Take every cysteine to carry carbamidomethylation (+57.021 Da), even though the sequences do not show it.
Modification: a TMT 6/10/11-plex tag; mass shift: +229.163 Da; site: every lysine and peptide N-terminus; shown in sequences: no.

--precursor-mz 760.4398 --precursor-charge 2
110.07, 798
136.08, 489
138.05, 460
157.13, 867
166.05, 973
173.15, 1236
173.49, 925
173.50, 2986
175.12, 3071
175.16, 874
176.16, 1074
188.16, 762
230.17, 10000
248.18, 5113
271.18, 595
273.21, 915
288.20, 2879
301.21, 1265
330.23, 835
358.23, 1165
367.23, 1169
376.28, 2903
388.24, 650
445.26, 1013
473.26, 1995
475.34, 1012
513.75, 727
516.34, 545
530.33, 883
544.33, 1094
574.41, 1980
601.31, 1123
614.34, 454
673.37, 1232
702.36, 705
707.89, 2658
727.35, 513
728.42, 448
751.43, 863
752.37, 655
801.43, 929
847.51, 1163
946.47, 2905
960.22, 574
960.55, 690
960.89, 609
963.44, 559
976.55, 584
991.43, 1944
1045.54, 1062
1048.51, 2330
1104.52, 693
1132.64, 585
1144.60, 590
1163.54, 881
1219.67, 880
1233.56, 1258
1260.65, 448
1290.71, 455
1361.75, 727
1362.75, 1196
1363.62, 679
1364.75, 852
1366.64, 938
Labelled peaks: [(230.17, "intact tag"), (273.21, "a1"), (301.21, "b1"), (376.28, "y1"), (388.24, "b2"), (445.26, "b3"), (475.34, "y2"), (516.34, "a4"), (544.33, "b4"), (574.41, "y3"), (673.37, "b5"), (751.43, "prec-H2O^2"), (847.51, "y6"), (946.47, "b8"), (976.55, "y7"), (1045.54, "b9"), (1132.64, "y9"), (1144.60, "b10"), (1219.67, "y10")]
Potential peptides:
1. ASGVEGTDVVK (prob. 99%)
PTMs: only the fixed ones; Calculated monoisotopic mass: 1518.8659 Da; Intensity explained: 37%; Bond coverage: 8 of 10
Probably mixed in: QDGATCELEIR (2+, m/z 760.88): y1 175.12, y2 288.20, b2 473.26, y4 530.33, b4 601.31, b5 702.36, b7 991.43, y9 1048.51, b8 1104.52, y10 1163.54, b9 1233.56

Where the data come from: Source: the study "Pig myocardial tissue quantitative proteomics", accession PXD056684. Species: Sus scrofa domesticus. The sample: strain: Large White; material: myocardial tissue. Cleavage enzyme: trypsin. Fragmentation was carried out by HCD, with Orbitrap Fusion as the instrument.